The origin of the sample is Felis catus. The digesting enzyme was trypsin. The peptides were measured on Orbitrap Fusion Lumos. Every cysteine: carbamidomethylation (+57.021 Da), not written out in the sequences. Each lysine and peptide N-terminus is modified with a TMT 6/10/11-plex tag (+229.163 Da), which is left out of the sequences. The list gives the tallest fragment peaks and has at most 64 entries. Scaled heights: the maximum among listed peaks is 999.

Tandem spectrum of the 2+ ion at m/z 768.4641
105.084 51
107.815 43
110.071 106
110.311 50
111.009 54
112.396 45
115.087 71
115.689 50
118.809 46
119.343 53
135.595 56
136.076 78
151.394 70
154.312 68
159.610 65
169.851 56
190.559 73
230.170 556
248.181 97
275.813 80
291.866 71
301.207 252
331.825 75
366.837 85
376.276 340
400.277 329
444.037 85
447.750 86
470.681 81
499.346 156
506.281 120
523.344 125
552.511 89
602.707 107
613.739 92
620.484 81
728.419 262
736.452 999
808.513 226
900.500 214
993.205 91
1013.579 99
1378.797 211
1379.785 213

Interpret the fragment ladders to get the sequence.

Converting the precursor at m/z 768.4641 (2+) to neutral mass gives 1534.914 Da.

For the y series, read from the C-terminus and start from water plus a proton (19.018):
y1 376.276: +357.258 = K(+229.16)
y2 523.344: +147.068 = F
y? 808.513: +285.169 = an unresolved gap
Step from the final y ion to the whole peptide (MH+): 727.41 = an unresolved gap

b ions: N-terminus first, starting mass one proton (1.007):
b1 301.207: +300.200 = A with the terminal +229.16
b2 400.277: +99.070 = V
b3 499.346: +99.069 = V
b5 728.419: +229.073 = a gap that could be D + N
b7 900.500: +172.081 = a gap that could be A + T
b8 1013.579: +113.079 = L/I
What remains between the final b ion and the whole peptide (MH+, less water)? 504.33 = a gap that could be F + K(+229.16)

From these steps alone: AVV[gap 229.073][gap 172.081]LFK. L stands for leucine or isoleucine, which have the same mass.

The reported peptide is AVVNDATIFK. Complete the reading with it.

229.073: ND, 229.070 by calculation
172.081: AT, 172.085 by calculation
Whole peptide: calculated 1534.912 Da, measured 1534.914.

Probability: 0.99
Annotation: cleaved tag (230.170) | b1 (301.207) | y1 (376.276) | b2 (400.277) | b3 (499.346) | y2 (523.344) | b5 (728.419) | y5 (808.513) | b7 (900.500) | b8 (1013.579)